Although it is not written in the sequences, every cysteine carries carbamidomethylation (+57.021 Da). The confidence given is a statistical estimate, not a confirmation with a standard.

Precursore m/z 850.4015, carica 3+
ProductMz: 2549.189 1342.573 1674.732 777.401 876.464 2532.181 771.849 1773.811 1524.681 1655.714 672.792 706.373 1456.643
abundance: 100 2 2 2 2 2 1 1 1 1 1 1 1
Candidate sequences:
#1 VHTVRDEECSELSMVADK(+86.04)TEK: unlikely
Observed mass: 2548.183 Da
Assignments:
771.849	b13^2
777.401	y6
876.464	y7
1342.573	b11
1524.681	b13-H2O
1655.714	b14-H2O
2549.189	precursor

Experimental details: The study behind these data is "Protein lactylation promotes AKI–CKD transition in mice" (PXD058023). organism=Mus musculus. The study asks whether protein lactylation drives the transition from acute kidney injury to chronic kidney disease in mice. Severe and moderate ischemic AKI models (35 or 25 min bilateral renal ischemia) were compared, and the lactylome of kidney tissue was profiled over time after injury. Sample conditions: material: kidney. Proteolysis was carried out with trypsin. Instrument: timsTOF Pro. Processing: isotope clusters collapsed and converted to charge 1; other peaks left as measured.